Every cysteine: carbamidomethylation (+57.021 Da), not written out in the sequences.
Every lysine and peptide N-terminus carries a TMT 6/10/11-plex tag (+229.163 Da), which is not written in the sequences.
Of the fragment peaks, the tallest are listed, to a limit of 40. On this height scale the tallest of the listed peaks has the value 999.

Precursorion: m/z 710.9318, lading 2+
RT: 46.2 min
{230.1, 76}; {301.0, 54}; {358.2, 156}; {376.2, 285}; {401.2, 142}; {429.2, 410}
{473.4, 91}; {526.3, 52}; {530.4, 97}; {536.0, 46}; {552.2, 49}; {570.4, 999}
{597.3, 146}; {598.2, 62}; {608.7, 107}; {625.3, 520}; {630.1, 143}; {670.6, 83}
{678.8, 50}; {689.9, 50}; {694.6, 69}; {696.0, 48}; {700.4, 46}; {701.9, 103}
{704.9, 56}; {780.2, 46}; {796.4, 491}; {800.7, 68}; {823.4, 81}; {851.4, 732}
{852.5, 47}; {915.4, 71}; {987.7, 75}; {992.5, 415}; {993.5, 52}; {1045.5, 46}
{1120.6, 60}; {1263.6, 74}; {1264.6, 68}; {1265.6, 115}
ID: AGAPVPEPPK [99%]
PTMs: only the fixed ones
Explained intensity: 77%
Backbone bonds with an ion: 8 of 9
Species: Homo sapiens
Measured neutral mass: 1419.849 Da
Ion assignments: {"y(3)": 570.4, "b(7)": 851.4, "b(5)": 625.3, "y(5)": 796.4, "y(7)": 992.5, "b(3)": 429.2, "y(1)": 376.2, "b(2)": 358.2, "a(5)": 597.3, "a(3)": 401.2, "p-H2O++": 701.9, "y(2)": 473.4, "a(7)": 823.4, "y(9)": 1120.6, "b(1)": 301.0, "y(7) 13C": 993.5, "b(4)": 526.3, "b(7) 13C": 852.5, "b(9)": 1045.5}

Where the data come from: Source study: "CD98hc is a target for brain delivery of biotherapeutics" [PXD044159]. The sample originates from Homo sapiens. Proteins were subjected to digestion with trypsin. Instrument and fragmentation method: Orbitrap Fusion, CID. The fragment scans are low resolution (about ±0.5 m/z).